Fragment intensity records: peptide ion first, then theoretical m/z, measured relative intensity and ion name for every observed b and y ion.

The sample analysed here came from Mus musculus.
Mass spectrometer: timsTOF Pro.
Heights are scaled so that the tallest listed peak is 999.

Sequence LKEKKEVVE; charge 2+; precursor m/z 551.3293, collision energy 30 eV
371.23[850][b3]  499.32[373][b4]  603.33[504][y5]
627.42[299][b5]  731.43[775][y6]  756.46[84][b6]
855.53[999][b7]  860.47[588][y7]  954.60[681][b8]
988.57[541][y8]

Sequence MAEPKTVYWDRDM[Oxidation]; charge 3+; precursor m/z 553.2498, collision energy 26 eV
332.13[412][b3]  369.65[849][y5^2+]  552.21[437][y4]
553.77[674][b9^2+]  557.28[562][b5]  615.28[674][y9^2+]
663.81[999][y10^2+]  728.33[662][y11^2+]  738.29[325][y5]
757.39[824][b7]  763.85[899][y12^2+]  901.35[475][y6]

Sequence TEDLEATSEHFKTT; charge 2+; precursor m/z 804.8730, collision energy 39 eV
346.12[960][b3]  349.21[453][y3]  459.21[500][b4]
496.28[246][y4]  588.25[999][b5]  633.34[699][y5]
659.29[292][b6]  760.34[546][b7]  762.38[361][y6]
847.37[169][b8]  849.41[661][y7]  950.46[500][y8]
976.41[415][b9]  1021.49[215][y9]

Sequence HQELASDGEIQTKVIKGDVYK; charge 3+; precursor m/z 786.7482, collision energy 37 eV
409.24[514][y3]  484.21[999][b9^2+]  508.25[247][b4]
579.29[447][b5]  581.29[285][y5]  639.87[514][y11^2+]
709.39[523][y6]  719.35[638][b13^2+]  768.89[428][b14^2+]
781.35[657][b7]  822.47[295][y7]  825.43[476][b15^2+]
889.48[790][b16^2+]  890.48[390][y16^2+]  921.54[580][y8]
926.00[638][y17^2+]  967.41[523][b9]  975.50[666][b18^2+]
982.54[752][y18^2+]  1025.03[495][b19^2+]  1047.06[970][y19^2+]
1049.64[371][y9]

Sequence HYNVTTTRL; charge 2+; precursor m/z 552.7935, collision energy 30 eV
301.13[720][b2]  389.25[65][y3]  415.17[305][b3]
490.30[165][y4]  514.24[236][b4]  591.35[310][y5]
615.29[222][b5]  690.41[401][y6]  716.34[225][b6]
804.46[999][y7]  967.52[438][y8]

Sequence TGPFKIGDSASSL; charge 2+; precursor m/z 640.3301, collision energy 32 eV
306.17[662][y3]  403.20[999][b4]  531.29[500][b5]
636.28[754][y7]  644.38[703][b6]  749.37[560][y8]
816.43[714][b8]  903.46[612][b9]  974.49[622][b10]
1061.53[112][b11]

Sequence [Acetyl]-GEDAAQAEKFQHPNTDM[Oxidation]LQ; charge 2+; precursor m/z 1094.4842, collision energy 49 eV
344.11[734][b3]  415.15[408][b4]  486.18[724][b5]
614.24[703][b6]  814.32[204][b8]  834.37[999][y7]
1099.48[449][y9]

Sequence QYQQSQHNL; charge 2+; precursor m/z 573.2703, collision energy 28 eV
383.20[406][y3]  420.19[999][b3]  511.26[294][y4]
548.25[249][b4]  598.29[852][y5]  635.28[112][b5]
726.35[599][y6]  763.34[137][b6]  854.41[441][y7]
900.40[233][b7]  1017.47[228][y8]